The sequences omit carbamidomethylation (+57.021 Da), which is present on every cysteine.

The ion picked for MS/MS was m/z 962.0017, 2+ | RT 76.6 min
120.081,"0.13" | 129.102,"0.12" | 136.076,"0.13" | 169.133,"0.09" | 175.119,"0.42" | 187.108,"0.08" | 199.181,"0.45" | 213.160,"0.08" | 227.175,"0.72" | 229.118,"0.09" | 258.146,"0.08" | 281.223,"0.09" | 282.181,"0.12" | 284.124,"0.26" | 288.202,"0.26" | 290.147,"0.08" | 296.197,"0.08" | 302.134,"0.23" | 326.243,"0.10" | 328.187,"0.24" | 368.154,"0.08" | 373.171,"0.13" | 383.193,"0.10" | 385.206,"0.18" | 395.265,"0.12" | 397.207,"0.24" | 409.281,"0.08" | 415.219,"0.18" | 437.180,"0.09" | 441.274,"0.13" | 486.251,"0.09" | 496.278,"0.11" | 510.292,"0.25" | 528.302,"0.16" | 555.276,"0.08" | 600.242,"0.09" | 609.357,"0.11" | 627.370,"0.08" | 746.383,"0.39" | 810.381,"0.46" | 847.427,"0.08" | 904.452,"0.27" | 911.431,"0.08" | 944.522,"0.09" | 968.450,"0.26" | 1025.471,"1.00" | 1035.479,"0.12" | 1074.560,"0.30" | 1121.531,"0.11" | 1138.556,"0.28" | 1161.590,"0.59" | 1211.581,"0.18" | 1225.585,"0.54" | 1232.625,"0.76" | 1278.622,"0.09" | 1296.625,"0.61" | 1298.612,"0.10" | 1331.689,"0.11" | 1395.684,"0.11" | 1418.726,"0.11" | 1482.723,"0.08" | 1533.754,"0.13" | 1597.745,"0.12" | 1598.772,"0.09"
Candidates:
* LLVDSVASLGGTPLYM[Oxidation]DR (0.99)
Chemical formula: C84H139N21O28S; Calculated mass: 1921.9819 Da; Error: +3.6 ppm; Explained intensity: 80%; Protein's organism: Homo sapiens
Peak identities:
- y9, 1025.471
- y12-CH4SO, 1232.625
- b2, 227.175
- y12, 1296.625
- y11-CH4SO, 1161.590
- y11, 1225.585
- y6, 810.381
- a2, 199.181
- y1, 175.119
- y6-CH4SO, 746.383
- y10-CH4SO, 1074.560
- y10, 1138.556
- y8-CH4SO, 904.452
- internal VDS-H2O, 284.124
- y8, 968.450
- b5-H2O, 510.292
- internal LVD, 328.187
- internal VDS, 302.134
- internal LVDS, 415.219
- b5, 528.302
- internal DSVA, 373.171
- b4, 441.274
- y15-CH4SO, 1533.754
- imm(Y), 136.076
- y15, 1597.745
- b6-H2O, 609.357
- y10-NH3, 1121.531
- y14-CH4SO, 1418.726
- y13-CH4SO, 1331.689
- y13, 1395.684
- b3, 326.243
- y3, 437.180
- y4, 600.242
- y12-H2O, 1278.622
- y7-CH4SO, 847.427
- y7, 911.431
- internal SVA, 258.146
- b6, 627.370
- y14, 1482.723
- y2, 290.147
- internal LV, 213.160
- internal SV, 187.108

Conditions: Origin (species): Homo sapiens. Sample details: material: liver tissue; method: LC-MS/MS, Q Exactive HF. Fragmentation by HCD.